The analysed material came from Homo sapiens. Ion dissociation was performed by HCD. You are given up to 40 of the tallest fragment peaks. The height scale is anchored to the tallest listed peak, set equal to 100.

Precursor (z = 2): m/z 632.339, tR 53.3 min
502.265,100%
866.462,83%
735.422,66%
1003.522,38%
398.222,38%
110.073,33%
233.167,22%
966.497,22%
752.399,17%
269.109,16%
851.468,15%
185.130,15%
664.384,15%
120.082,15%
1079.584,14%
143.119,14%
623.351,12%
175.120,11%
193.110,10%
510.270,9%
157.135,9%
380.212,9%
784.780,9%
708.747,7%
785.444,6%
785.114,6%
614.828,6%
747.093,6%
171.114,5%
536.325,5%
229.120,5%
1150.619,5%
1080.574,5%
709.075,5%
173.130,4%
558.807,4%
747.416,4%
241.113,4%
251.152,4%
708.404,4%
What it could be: {"FIHMAQFLTR": "99%"}
Modifications: none; Monoisotopic mass: 1262.6594 Da; Matched intensity: 68%; Protein match: TBC1 domain family member 14 (TBC1D14, Q9P2M4); Protein's organism: Homo sapiens; Order taken from the database: F7-T9
Annotation: y1 +R (175.120), y4 +FLT (536.325), y5 +Q (664.384), y6 +A (735.422), y7 +M (866.462), y8 +H (1003.522), y8^2 (502.265), y9^2 +I (558.807), b3 +FIH (398.222), b3-H2O (380.212), a2 (233.167), int HM-CO (241.113), int IH (251.152), int HM (269.109), H immonium (110.073), F immonium (120.082)